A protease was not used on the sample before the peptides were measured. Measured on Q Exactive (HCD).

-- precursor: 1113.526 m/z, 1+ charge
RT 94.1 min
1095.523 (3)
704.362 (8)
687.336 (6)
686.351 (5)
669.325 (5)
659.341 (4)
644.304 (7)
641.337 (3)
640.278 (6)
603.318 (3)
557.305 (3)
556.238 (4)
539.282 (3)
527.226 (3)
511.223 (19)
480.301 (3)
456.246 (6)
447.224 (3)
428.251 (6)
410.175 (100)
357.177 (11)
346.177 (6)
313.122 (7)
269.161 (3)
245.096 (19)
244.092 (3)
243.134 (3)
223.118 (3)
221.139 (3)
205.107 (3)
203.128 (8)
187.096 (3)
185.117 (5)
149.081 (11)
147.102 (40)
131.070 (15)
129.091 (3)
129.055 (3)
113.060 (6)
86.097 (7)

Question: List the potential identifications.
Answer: LENVFTPM[Oxidation]F, probability 0.99

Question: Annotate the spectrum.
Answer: 86.097 -> immonium L/I; 243.134 -> b2; 244.092 -> int EN; 245.096 -> int PM[Oxidation]; 313.122 -> y2; 346.177 -> y3-CH4SO; 357.177 -> b3; 410.175 -> y3; 428.251 -> a4; 447.224 -> y4-CH4SO; 456.246 -> b4; 511.223 -> y4; 603.318 -> b5; 640.278 -> y5-H2O; 686.351 -> b6-H2O; 687.336 -> b6-NH3; 704.362 -> b6; 1095.523 -> parent-H2O

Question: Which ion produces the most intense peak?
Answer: Peak m/z 410.175 -> y3: the last 3 residues (PMF), charge 1+.

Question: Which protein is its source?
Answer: Sorting nexin-14 (SNX14, Q9Y5W7), residues 450 to 458.

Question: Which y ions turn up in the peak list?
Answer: y2, y3 and y4.

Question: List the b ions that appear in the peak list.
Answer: b2, b3, b4, b5 and b6.